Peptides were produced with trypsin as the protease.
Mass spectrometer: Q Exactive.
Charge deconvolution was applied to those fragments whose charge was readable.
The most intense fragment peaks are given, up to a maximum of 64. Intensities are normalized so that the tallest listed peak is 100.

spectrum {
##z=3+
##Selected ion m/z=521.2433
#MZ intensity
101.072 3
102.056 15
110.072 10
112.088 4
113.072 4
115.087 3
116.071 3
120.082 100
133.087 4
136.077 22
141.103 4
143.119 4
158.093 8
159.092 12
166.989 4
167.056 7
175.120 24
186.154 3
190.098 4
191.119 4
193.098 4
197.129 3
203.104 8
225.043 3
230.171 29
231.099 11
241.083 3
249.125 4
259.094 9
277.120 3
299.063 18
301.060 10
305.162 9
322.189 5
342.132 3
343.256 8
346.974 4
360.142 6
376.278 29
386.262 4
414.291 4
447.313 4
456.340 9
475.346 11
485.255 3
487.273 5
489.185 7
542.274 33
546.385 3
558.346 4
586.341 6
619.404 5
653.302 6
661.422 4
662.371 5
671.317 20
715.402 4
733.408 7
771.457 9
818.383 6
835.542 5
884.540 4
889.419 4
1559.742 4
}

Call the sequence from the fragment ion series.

Precursor at m/z 521.2433 and 3+, hence neutral mass 1560.708 Da.

With water plus a proton (19.018) as the starting point, the y ladder from the C-terminus reads:
y1 175.120: +156.102 = R
y2 322.189: +147.069 = F
y3 485.255: +163.066 = Y
y4 542.274: +57.019 = G
y5 671.317: +129.043 = E
y6 818.383: +147.066 = F
y7 889.419: +71.036 = A
Spacing between the final y ion and MH+: 672.30 = a stretch that the mass alone does not identify

Start at 1.007 (a proton) and follow the b series from the N-terminus:
b2 231.099: +230.092 = a gap, perhaps E + T, or M + V
b3 360.142: +129.043 = E
b4 489.185: +129.043 = E

The complement of y 889.419 lies 184.12 from b 489.185: a gap, perhaps A + L/I

These steps get as far as <230.092>EE<184.12>AFEGYFR, leaving the gaps open.

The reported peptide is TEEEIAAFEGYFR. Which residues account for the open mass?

230.092 Da is TE, whose residues add up to 230.090.
184.12 Da is IA, whose residues add up to 184.121.
Its calculated mass is 1560.710 Da, and the precursor gives 1560.708.

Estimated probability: 99%
Assigned peaks:
102.056,imm(E)
112.088,imm(R-NH3)
120.082,imm(F)
136.077,imm(Y)
158.093,y1-NH3
175.120,y1
203.104,a2
231.099,b2
241.083,int. EE-H2O
249.125,int. FE-CO
259.094,int. EE
277.120,int. FE
305.162,y2-NH3
322.189,y2
342.132,b3-H2O
360.142,b3
485.255,y3
489.185,b4
542.274,y4
653.302,y5-H2O
671.317,y5
818.383,y6
889.419,y7